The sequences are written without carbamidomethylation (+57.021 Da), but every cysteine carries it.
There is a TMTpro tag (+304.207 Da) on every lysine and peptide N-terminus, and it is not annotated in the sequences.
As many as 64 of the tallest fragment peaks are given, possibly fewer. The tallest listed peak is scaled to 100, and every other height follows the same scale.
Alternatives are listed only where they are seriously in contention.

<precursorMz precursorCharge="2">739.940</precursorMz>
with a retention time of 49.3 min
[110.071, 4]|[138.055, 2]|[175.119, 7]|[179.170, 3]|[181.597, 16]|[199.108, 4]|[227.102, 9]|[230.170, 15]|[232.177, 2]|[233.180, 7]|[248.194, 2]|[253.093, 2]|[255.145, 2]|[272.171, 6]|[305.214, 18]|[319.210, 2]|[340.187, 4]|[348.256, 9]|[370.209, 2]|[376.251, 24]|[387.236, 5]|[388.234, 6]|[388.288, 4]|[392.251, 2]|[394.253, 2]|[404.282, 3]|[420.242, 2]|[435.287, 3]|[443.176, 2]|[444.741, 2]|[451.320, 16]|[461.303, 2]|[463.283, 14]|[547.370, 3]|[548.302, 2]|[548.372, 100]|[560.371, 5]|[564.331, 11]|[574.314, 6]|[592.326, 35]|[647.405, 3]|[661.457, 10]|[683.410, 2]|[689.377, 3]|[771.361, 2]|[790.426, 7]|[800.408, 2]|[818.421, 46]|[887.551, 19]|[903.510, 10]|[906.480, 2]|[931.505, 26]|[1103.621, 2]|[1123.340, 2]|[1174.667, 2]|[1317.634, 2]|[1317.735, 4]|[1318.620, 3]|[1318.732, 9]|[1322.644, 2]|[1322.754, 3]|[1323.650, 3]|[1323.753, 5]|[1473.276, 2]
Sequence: ASEPEIPK (very strong)
Elemental formula: C54[13C]14H113N11[15N]4O20 | Theoretical neutral mass: 1477.8637 Da | Explained intensity: 72% | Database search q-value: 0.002 | Protein: Adenylate kinase 2, mitochondrial (Ak2, Q9WTP6) | Protein positions: 7-14 | Species: Mus musculus | Observed mass: 1477.865 Da | Order not fixed by the main ion series: none
Fragment ions:
[110.071, 4] <?>|[138.055, 2] <?>|[175.119, 7] <?>|[179.170, 3] <?>|[181.597, 16] <?>|[199.108, 4] <int. EP-CO>|[227.102, 9] <int. EP>|[230.170, 15] <?>|[232.177, 2] <?>|[233.180, 7] <?>|[248.194, 2] <?>|[253.093, 2] <?>|[255.145, 2] <?>|[272.171, 6] <?>|[305.214, 18] <whole tag>|[319.210, 2] <?>|[340.187, 4] <int. PEI>|[348.256, 9] <a(1)>|[370.209, 2] <?>|[376.251, 24] <b(1)>|[387.236, 5] <y(4)-NH3^2+>|[388.234, 6] <?>|[388.288, 4] <?>|[392.251, 2] <?>|[394.253, 2] <?>|[404.282, 3] <?>|[420.242, 2] <?>|[435.287, 3] <a(2)>|[443.176, 2] <int. SEPE>|[444.741, 2] <?>|[451.320, 16] <y(1)>|[461.303, 2] <?>|[463.283, 14] <b(2)>|[547.370, 3] <?>|[548.302, 2] <?>|[548.372, 100] <y(2)>|[560.371, 5] <?>|[564.331, 11] <a(3)>|[574.314, 6] <b(3)-H2O>|[592.326, 35] <b(3)>|[647.405, 3] <?>|[661.457, 10] <y(3)>|[683.410, 2] <?>|[689.377, 3] <b(4)>|[771.361, 2] <?>|[790.426, 7] <a(5)>|[800.408, 2] <b(5)-H2O>|[818.421, 46] <b(5)>|[887.551, 19] <y(5)>|[903.510, 10] <a(6)>|[906.480, 2] <?>|[931.505, 26] <b(6)>|[1103.621, 2] <y(7)>|[1123.340, 2] <?>|[1174.667, 2] <?>|[1317.634, 2] <?>|[1317.735, 4] <?>|[1318.620, 3] <?>|[1318.732, 9] <?>|[1322.644, 2] <?>|[1322.754, 3] <?>|[1323.650, 3] <?>|[1323.753, 5] <?>|[1473.276, 2] <?>

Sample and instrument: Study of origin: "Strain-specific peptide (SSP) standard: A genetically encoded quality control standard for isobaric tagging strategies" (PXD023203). Species sampled: Mus musculus. Sample details: material: liver; mixed channels: liver from 8 mouse strains (129S1/SvImJ, A/J, C57BL/6J, CAST/EiJ, NOD/ShiLtJ, NZO/HlLtJ, PWK/PhJ, WSB/EiJ). Peptides were generated by digestion with trypsin. The fragmentation method was HCD, and the measurements were made on Orbitrap Eclipse.